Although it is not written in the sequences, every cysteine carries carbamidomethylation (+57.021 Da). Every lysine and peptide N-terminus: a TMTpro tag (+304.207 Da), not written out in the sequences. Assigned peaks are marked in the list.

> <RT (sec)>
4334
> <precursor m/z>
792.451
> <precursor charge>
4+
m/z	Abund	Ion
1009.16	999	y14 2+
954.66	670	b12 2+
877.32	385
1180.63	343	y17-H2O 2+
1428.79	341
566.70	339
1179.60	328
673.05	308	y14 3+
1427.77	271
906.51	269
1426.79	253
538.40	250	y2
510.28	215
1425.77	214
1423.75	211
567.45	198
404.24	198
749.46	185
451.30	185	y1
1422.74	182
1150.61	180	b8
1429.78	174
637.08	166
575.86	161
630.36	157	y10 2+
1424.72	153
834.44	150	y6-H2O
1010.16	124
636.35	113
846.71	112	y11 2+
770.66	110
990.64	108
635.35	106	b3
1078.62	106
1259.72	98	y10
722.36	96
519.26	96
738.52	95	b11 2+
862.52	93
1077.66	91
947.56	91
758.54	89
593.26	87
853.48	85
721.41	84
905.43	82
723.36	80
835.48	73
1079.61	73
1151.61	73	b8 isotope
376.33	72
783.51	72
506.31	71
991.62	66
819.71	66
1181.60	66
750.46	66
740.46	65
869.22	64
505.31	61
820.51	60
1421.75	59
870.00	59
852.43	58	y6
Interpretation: LGCPGFTLPEVKPNPVEGGASK
How sure: 90%
Modified residues: only the fixed ones | Calculated mass: 3165.7678 Da | Explained intensity: 36% | Bond coverage: 7 of 21 | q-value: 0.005 | Protein match: Glutamate--cysteine ligase catalytic subunit (GCLC, P48506) | Order not shown by the fragments: L1-C3, P4-L8, P9-V11, P13-V16, E17-A20

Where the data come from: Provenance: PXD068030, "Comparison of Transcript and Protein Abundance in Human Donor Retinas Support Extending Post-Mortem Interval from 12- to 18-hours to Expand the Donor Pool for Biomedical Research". Biological source: Homo sapiens. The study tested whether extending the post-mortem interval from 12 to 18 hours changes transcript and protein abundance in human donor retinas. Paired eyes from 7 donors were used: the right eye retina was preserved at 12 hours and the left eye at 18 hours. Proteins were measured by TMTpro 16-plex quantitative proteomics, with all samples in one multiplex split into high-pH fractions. Conditions of this sample: material: retina (macular punch inferior to fovea); mixed in multiplex: post-mortem interval 12 h and 18 h, 7 donors; fraction: high pH fraction 33% acetonitrile. The sample was digested using trypsin. The mass spectrometer used was Orbitrap Eclipse, with CID as the fragmentation method. Fragment m/z values are accurate only to about 0.5.